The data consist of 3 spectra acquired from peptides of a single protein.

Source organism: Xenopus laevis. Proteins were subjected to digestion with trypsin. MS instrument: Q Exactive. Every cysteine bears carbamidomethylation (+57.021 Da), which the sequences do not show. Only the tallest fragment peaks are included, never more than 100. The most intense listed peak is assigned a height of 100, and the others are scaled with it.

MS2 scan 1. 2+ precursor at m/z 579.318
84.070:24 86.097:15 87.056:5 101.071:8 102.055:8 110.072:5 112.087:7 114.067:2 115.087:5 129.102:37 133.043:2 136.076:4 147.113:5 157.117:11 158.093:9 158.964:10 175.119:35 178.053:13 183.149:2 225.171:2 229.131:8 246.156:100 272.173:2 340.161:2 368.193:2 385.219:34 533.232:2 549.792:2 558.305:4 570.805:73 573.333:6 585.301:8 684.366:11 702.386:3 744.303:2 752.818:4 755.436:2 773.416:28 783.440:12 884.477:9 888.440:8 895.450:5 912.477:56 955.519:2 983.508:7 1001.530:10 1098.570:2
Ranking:
1. RLDAEVVEAR - high, 99%
Peak annotations: 86.097 is Imm-L/I | 102.055 is Imm-E | 112.087 is Imm-R-NH3 | 158.093 is y1-NH3 | 175.119 is y1 | 229.131 is y2-NH3 | 246.156 is y2 | 368.193 is b3-NH3 | 385.219 is b3 | 570.805 is p-NH3++ | 573.333 is y5 | 585.301 is b5 | 684.366 is b6 | 702.386 is y6 | 755.436 is a7 | 773.416 is y7 | 783.440 is b7 | 888.440 is y8 | 895.450 is b8-NH3 | 912.477 is b8 | 955.519 is a9 | 983.508 is b9 | 1001.530 is y9

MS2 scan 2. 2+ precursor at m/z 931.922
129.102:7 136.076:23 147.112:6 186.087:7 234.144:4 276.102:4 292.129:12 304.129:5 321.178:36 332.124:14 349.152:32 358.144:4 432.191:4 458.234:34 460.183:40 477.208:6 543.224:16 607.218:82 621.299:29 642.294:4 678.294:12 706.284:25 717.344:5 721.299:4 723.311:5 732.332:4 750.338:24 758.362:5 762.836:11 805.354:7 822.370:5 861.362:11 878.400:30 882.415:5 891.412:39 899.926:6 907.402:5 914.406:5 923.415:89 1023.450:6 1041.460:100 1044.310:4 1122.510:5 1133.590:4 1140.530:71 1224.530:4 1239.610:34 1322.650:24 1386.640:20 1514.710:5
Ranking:
1. QGYQM[Oxidation]VVYQEYHSSK - high, 99%
Peak annotations: 129.102 is y1-H2O | 136.076 is Imm-Y | 147.112 is y1 | 186.087 is b2 | 234.144 is y2 | 276.102 is internal QM[Oxidation] | 292.129 is internal YQ | 321.178 is y3 | 332.124 is b3-NH3 | 349.152 is b3 | 458.234 is y4 | 460.183 is b4-NH3 | 477.208 is b4 | 607.218 is b5-NH3 | 621.299 is y5 | 706.284 is b6-NH3 | 723.311 is b6 | 732.332 is y6-H2O | 750.338 is y6 | 762.836 is b12-H2O++ | 805.354 is b7-NH3 | 822.370 is b7 | 861.362 is y7-NH3 | 878.400 is y7 | 899.926 is p-CH4SO++ | 923.415 is p-NH3++ | 1023.450 is y8-H2O | 1041.460 is y8 | 1122.510 is y9-H2O | 1140.530 is y9 | 1224.530 is b10-H2O | 1239.610 is y10 | 1386.640 is y11 | 1514.710 is y12

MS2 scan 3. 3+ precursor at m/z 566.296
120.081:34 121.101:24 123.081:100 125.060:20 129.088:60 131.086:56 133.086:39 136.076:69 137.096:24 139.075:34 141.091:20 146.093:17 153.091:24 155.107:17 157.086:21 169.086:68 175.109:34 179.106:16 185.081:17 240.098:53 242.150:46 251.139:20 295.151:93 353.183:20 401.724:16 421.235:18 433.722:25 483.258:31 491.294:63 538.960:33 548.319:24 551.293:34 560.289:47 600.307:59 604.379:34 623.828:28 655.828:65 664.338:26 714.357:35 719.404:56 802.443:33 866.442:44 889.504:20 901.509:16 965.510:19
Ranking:
1. QQIQAYVM[Oxidation]DISKTR - high, 99%
Peak annotations: 136.076 is Imm-Y | 240.098 is b2-NH3 | 242.150 is internal QI | 353.183 is b3-NH3 | 401.724 is y7-CH4SO++ | 433.722 is y7++ | 483.258 is y8++ | 491.294 is y4 | 551.293 is b5-H2O | 560.289 is p-H2O+++ | 600.307 is y10++ | 604.379 is y5 | 655.828 is y11-NH3++ | 664.338 is y11++ | 714.357 is b6-H2O | 719.404 is y6 | 802.443 is y7-CH4SO | 866.442 is y7 | 901.509 is y8-CH4SO | 965.510 is y8

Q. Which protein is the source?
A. Vitellogenin-A2 (P18709).